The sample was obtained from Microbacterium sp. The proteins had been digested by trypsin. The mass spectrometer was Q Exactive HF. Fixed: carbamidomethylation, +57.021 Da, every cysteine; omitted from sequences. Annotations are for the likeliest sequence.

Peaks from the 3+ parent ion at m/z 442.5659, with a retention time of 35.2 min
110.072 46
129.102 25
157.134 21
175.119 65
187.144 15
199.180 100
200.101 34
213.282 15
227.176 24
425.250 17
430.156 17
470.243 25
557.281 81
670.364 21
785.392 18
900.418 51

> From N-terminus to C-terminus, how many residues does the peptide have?
A total of 12 residues.

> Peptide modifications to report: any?
No.

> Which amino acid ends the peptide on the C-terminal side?
The residue is arginine (R).

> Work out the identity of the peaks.
* 175.119 = y1
* 470.243 = y4
* 557.281 = y5
* 670.364 = y6
* 785.392 = y7
* 900.418 = y8
* 227.176 = b2
* 199.180 = a2
* 200.101 = int AQ
* 430.156 = int AQDD
* 110.072 = imm(H)

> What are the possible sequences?
* LLAQDDLSTGHR - 0.99